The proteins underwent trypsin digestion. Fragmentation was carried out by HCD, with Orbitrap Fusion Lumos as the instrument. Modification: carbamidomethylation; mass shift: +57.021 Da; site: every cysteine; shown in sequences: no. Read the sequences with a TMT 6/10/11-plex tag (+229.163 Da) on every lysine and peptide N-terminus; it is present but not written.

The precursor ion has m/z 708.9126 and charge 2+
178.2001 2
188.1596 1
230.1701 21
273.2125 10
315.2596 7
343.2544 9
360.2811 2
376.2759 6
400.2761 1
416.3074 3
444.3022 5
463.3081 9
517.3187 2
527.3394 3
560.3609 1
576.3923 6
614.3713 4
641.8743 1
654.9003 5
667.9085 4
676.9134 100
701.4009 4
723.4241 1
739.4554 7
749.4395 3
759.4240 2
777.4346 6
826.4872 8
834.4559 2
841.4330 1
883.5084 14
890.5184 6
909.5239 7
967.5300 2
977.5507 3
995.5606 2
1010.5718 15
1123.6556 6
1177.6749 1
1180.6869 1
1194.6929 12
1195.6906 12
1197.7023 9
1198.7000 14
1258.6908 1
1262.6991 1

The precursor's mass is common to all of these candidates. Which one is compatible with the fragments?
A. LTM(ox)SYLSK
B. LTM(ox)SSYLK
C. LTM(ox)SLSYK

The answer is LTM(ox)SYLSK, option A.

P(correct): 0.99
Peak labels:
230.1701  intact tag
315.2596  a1
343.2544  b1
376.2759  y1
416.3074  a2
444.3022  b2
463.3081  y2
527.3394  b3-CH4SO
576.3923  y3
614.3713  b4-CH4SO
676.9134  prec-CH4SO 2+
739.4554  y4
777.4346  b5-CH4SO
826.4872  y5
841.4330  b5
890.5184  b6-CH4SO
909.5239  y6-CH4SO
977.5507  b7-CH4SO
1010.5718  y7-CH4SO